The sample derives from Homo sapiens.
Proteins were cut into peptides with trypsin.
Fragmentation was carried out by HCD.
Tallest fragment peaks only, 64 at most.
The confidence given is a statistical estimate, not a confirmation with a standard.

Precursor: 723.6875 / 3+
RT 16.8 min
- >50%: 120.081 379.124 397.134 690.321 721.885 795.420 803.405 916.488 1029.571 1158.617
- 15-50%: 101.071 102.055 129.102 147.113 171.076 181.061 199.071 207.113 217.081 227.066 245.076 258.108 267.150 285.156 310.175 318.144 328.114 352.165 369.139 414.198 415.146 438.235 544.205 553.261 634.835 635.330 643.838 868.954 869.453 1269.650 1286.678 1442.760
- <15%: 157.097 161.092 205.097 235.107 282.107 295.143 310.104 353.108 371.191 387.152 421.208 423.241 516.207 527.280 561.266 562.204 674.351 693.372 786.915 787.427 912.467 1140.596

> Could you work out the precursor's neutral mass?
Computed: 2168.041 Da. Method: (m/z − 1.00728) × 3.

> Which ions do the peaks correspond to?
147.113 y1 +K, 310.175 y2 +Y, 438.235 y3 +Q, 553.261 y4 +D, 690.321 y5 +H, 803.405 y6 +I, 916.488 y7 +I, 1029.571 y8 +I, 1158.617 y9 +E, 1286.678 y10 +Q, 643.838 y10++, 693.372 y11++ +V, 1442.760 y12 +G, 721.885 y12++, 795.420 y13++ +F, 868.954 y14++ +F, 912.467 y15++ +S, 245.076 b2 +ED, 129.102 y1-H2O, 421.208 y3-NH3, 1140.596 y9-H2O, 1269.650 y10-NH3, 634.835 y10-H2O++, 635.330 y10-NH3++, 227.066 b2-H2O, 328.114 b3-H2O, 415.146 b4-H2O, 102.055 a1, 217.081 a2, 157.097 int(GV), 205.097 int(FG), 207.113 int(SF-CO), 235.107 int(SF), 258.108 int(QE), 267.150 int(FF-CO), 285.156 int(GVQ), 295.143 int(FF), 352.165 int(FFG), 371.191 int(QEI), 414.198 int(GVQE), 101.071 imm(Q), 120.081 imm(F), 869.453 y14++ isotope

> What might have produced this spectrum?
EDTSFFGVQEIIIHDQYK
Est. probability: 99%